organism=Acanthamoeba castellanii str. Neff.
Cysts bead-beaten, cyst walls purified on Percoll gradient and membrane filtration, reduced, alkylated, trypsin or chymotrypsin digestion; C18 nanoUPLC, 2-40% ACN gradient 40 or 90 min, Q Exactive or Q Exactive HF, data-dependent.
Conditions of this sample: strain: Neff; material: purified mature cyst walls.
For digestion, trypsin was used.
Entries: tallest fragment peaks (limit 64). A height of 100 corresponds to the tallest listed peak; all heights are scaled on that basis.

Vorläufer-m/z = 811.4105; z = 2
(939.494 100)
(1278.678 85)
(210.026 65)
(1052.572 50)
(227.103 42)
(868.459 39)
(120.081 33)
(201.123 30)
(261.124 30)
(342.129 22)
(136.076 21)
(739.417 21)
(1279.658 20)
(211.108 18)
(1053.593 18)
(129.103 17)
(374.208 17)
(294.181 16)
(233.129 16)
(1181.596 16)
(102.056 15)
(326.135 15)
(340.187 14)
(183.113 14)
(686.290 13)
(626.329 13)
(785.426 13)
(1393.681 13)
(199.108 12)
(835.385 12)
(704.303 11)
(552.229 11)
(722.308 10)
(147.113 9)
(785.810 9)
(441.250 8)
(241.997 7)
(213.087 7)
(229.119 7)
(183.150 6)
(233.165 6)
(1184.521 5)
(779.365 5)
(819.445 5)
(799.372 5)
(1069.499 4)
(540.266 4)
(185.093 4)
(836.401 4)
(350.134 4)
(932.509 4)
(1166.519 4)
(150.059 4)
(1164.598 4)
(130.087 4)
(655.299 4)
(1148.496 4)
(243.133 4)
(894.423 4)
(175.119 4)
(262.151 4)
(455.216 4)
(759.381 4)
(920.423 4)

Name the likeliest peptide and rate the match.
EVDPELAELNAFFK
Probability correct: 0.99

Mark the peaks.
147.11 -> y_1 +K; 294.18 -> y_2 +F; 441.25 -> y_3 +F; 626.33 -> y_5 +NA; 739.42 -> y_6 +L; 868.46 -> y_7 +E; 939.49 -> y_8 +A; 1052.57 -> y_9 +L; 1278.68 -> y_11 +PE; 229.12 -> b_2 +EV; 129.10 -> y_1-H2O; 130.09 -> y_1-NH3; 1164.60 -> y_10-NH3; 211.11 -> b_2-H2O; 326.14 -> b_3-H2O; 552.23 -> b_5-H2O; 102.06 -> a_1; 201.12 -> a_2; 185.09 -> int DP-CO; 199.11 -> int PE-CO; 213.09 -> int DP; 227.10 -> int PE; 243.13 -> int EL; 340.19 -> int PEL; 342.13 -> int DPE; 455.22 -> int DPEL; 540.27 -> int PELAE; 120.08 -> imm F

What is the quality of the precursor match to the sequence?
The expected m/z is 811.4090, making the error +1.8 ppm.